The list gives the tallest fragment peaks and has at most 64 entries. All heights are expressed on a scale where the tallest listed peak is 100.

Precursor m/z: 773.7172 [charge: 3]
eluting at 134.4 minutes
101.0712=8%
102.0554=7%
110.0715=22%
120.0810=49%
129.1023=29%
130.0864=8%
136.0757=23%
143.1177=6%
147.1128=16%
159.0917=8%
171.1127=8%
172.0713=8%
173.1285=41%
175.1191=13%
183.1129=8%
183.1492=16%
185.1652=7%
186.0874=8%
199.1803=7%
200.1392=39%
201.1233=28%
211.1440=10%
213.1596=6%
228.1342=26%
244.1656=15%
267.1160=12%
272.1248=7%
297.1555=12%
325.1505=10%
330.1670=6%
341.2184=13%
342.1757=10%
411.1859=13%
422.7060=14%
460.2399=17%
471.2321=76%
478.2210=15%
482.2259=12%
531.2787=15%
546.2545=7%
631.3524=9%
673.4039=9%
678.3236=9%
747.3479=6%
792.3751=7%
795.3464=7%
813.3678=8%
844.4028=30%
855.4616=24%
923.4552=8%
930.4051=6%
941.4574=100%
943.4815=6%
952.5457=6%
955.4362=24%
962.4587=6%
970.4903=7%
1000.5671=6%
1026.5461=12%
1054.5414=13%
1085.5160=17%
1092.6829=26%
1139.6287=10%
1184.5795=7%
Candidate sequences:
1. SLESFLDC[Propionamide]SLVLPPTDAPSEK [70%]
Peaks accounted for:
y_9: 941.46
y_9^2+: 471.23
immonium F: 120.08
a_2: 173.13
y_8: 844.40
y_1-H2O: 129.10
b_2: 201.12
y_4: 460.24
LP-CO internal: 183.15
y_1: 147.11
y_5: 531.28
y_8^2+: 422.71
y_10: 1054.54
PPTD internal: 411.19
PPTDA internal: 482.23
LP internal: 211.14
b_2-H2O: 183.11
y_1-NH3: 130.09
y_9-H2O: 923.46
b_7: 792.38
immonium E: 102.06
b_5-H2O: 546.25
LV-CO internal: 185.17
b_3: 330.17
LV internal: 213.16
y_7: 747.35

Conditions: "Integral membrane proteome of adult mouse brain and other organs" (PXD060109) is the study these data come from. Sample origin: Mus musculus. Experimental condition: genotype: wild type; material: lung; extract: integral membrane fraction (carbonate-extracted); time: adult. Protein cleavage by trypsin.